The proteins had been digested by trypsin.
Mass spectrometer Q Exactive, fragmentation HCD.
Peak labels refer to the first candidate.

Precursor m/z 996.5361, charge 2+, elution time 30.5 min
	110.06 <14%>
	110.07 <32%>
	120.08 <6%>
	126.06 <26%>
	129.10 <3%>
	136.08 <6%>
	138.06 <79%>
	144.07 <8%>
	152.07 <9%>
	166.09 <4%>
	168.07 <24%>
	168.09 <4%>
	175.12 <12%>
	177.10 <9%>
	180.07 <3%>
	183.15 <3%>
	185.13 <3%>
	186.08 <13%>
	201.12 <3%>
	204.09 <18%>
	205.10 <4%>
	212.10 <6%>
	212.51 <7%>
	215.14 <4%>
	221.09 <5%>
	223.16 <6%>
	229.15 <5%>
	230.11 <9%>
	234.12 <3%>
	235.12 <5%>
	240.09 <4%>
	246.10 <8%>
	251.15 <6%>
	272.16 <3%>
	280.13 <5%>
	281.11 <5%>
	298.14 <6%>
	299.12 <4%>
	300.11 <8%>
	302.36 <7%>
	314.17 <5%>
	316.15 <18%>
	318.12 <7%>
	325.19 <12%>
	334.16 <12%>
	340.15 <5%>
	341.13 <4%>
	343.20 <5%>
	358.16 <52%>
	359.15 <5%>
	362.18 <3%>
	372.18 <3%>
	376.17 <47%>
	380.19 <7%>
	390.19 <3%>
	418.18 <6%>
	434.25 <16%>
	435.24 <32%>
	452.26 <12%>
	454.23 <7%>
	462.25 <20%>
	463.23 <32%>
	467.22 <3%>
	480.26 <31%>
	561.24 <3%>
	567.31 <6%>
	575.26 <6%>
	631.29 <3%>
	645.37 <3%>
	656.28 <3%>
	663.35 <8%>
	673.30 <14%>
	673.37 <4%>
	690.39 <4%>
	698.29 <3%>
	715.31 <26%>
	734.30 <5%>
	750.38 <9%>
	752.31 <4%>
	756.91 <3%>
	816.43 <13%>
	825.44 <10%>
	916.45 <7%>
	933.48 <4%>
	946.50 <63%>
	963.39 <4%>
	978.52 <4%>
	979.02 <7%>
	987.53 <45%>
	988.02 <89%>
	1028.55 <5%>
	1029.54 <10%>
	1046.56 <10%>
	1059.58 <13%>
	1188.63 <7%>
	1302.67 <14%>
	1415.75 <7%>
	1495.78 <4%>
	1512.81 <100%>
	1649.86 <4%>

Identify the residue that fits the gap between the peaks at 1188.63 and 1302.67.
Observed 114.04, residue mass 114.04, matched to asparagine (N).

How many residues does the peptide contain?
Length: 17 residues.

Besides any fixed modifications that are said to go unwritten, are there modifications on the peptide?
Negative.

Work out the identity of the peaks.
[(110.07, "H immonium"), (136.08, "Y immonium"), (175.12, "y1"), (212.10, "b2-H2O"), (215.14, "internal TL"), (223.16, "internal LH-CO"), (230.11, "b2"), (235.12, "internal HP"), (251.15, "internal LH"), (325.19, "b3-H2O"), (343.20, "b3"), (452.26, "a4"), (454.23, "internal PINE"), (462.25, "b4-H2O"), (463.23, "b4-NH3"), (467.22, "y3"), (480.26, "b4"), (567.31, "internal PINEI"), (663.35, "y5"), (673.37, "b6-NH3"), (690.39, "b6"), (750.38, "y6"), (756.91, "y13²⁺"), (816.43, "y14-H2O²⁺"), (825.44, "y14²⁺"), (916.45, "b8-NH3"), (933.48, "b8"), (946.50, "y8"), (987.53, "precursor-H2O²⁺"), (988.02, "precursor-NH3²⁺"), (1028.55, "b9-H2O"), (1029.54, "b9-NH3"), (1046.56, "b9"), (1059.58, "y9"), (1188.63, "y10"), (1302.67, "y11"), (1415.75, "y12"), (1495.78, "y13-NH3"), (1512.81, "y13"), (1649.86, "y14")]

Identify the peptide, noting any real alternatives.
QTLHPINEIPVSPVYER (99%)

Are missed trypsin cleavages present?
No missed sites.